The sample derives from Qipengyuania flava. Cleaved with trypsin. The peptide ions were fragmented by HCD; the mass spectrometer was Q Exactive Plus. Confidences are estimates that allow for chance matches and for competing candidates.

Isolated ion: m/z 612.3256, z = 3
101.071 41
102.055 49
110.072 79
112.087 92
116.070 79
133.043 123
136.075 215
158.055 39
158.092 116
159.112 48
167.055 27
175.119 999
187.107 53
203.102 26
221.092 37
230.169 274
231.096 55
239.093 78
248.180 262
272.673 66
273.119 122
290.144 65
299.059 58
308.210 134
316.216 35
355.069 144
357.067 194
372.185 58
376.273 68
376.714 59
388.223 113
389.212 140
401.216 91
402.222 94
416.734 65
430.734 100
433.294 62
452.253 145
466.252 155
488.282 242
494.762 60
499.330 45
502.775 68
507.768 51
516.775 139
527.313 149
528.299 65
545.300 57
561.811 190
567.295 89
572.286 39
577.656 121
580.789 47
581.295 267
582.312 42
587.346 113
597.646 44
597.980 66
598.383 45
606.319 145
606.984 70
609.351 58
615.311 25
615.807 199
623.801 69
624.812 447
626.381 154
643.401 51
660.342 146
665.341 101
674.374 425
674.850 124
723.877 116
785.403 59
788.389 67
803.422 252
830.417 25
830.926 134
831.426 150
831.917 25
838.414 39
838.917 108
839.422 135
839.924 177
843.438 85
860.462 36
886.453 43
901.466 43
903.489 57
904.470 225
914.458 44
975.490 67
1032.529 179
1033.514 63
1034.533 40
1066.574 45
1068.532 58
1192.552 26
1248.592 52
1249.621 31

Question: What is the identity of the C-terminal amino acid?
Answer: Residue: arginine (R).

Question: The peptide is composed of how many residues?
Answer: The peptide has 15 residues.

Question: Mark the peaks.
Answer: 175.119 is y1+ +R; 290.144 is y2+ +D; 389.212 is y3+ +V; 488.282 is y4+ +V; 587.346 is y5+ +V; 674.374 is y6+ +S; 803.422 is y7+ +E; 904.470 is y8+ +T; 1192.552 is y11+ +C(cam)GA; 272.673 is b3++ +(tmt)-RTG; 643.401 is b4+ +V; 402.222 is b5++ +C(cam); 860.462 is b6+ +G; 430.734 is b6++; 466.252 is b7++ +A; 1032.529 is b8+ +T; 516.775 is b8++; 581.295 is b9++ +E; 624.812 is b10++ +S; 723.877 is b12++ +VV; 830.926 is b14++ +VD; 158.092 is y1-NH3+; 273.119 is y2-NH3+; 372.185 is y3-NH3+; 785.403 is y7-H2O+; 886.453 is y8-H2O+; 527.313 is b3-NH3+; 626.381 is b4-NH3+; 843.438 is b6-NH3+; 914.458 is b7-NH3+; 507.768 is b8-H2O++; 572.286 is b9-H2O++; 615.807 is b10-H2O++; 665.341 is b11-H2O++; 606.319 is precursor-H2O+++; 159.112 is int. SV-CO; 187.107 is int. SV; 203.102 is int. TE-CO; 231.096 is int. TE; 102.055 is immonium E; 112.087 is immonium R-NH3; 133.043 is immonium C(cam); 230.169 is intact tag; 831.426 is b14++ iso1

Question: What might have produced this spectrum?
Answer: (tmt)-RTGVC(cam)GATESVVVDR
Confidence: 99%
Close rivals: none

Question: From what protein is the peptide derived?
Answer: Gamma-glutamyl phosphate reductase (proA, A0A5P6ND61), residues 258 to 272.